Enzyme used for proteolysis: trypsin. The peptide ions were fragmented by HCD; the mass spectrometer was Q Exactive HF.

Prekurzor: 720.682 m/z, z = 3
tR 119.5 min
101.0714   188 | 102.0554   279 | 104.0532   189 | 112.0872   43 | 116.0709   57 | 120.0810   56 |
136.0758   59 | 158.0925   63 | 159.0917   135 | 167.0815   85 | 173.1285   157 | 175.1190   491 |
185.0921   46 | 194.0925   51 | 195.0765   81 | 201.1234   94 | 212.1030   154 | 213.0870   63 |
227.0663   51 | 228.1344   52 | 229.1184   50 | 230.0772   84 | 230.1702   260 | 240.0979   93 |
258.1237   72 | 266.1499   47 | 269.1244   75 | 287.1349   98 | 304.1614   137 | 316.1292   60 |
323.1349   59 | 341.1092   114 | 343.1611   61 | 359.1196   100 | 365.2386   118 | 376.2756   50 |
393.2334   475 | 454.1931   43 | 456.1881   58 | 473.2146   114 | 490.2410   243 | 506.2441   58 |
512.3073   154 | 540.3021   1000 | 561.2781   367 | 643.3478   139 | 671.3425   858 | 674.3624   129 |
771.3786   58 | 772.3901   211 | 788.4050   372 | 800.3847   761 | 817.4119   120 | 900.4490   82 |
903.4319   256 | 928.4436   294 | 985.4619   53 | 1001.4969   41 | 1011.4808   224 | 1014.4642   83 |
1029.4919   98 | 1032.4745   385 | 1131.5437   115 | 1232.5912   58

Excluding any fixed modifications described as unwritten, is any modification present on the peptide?
Yes, list a TMT 6/10/11-plex tag on the N-terminus.

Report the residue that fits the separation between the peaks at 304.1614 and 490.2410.
Taking the difference yields 186.0796, in agreement with tryptophan (W), residue mass 186.0793.

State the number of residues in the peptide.
The peptide has 15 residues.

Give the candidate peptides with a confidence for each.
(+229.16)-YFMEQTVEDNLAWER [99%]

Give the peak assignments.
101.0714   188 [Imm-Q] | 102.0554   279 [Imm-E] | 104.0532   189 [Imm-M] | 112.0872   43 [Imm-R-NH3] | 116.0709   57 [?] | 120.0810   56 [Imm-F] |
136.0758   59 [Imm-Y] | 158.0925   63 [y1-NH3] | 159.0917   135 [Imm-W] | 167.0815   85 [?] | 173.1285   157 [internal TV-CO] | 175.1190   491 [y1] |
185.0921   46 [?] | 194.0925   51 [?] | 195.0765   81 [?] | 201.1234   94 [internal TV] | 212.1030   154 [?] | 213.0870   63 [?] |
227.0663   51 [?] | 228.1344   52 [internal NL] | 229.1184   50 [internal VE] | 230.0772   84 [internal DN] | 230.1702   260 [cleaved tag] | 240.0979   93 [?] |
258.1237   72 [internal AW] | 266.1499   47 [?] | 269.1244   75 [?] | 287.1349   98 [y2-NH3] | 304.1614   137 [y2] | 316.1292   60 [internal WE] |
323.1349   59 [?] | 341.1092   114 [internal EDN-H2O] | 343.1611   61 [internal DNL] | 359.1196   100 [internal EDN] | 365.2386   118 [a1] | 376.2756   50 [?] |
393.2334   475 [b1] | 454.1931   43 [?] | 456.1881   58 [?] | 473.2146   114 [y3-NH3] | 490.2410   243 [y3] | 506.2441   58 [?] |
512.3073   154 [a2] | 540.3021   1000 [b2] | 561.2781   367 [y4] | 643.3478   139 [a3] | 671.3425   858 [b3] | 674.3624   129 [y5] |
771.3786   58 [y6-NH3] | 772.3901   211 [a4] | 788.4050   372 [y6] | 800.3847   761 [b4] | 817.4119   120 [?] | 900.4490   82 [a5] |
903.4319   256 [y7] | 928.4436   294 [b5] | 985.4619   53 [?] | 1001.4969   41 [a6] | 1011.4808   224 [b6-H2O] | 1014.4642   83 [y8-H2O] |
1029.4919   98 [b6] | 1032.4745   385 [y8] | 1131.5437   115 [y9] | 1232.5912   58 [y10]

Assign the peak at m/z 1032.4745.
What appears at m/z 1032.4745 is y8, namely the last 8 residues (EDNLAWER), charge 1+.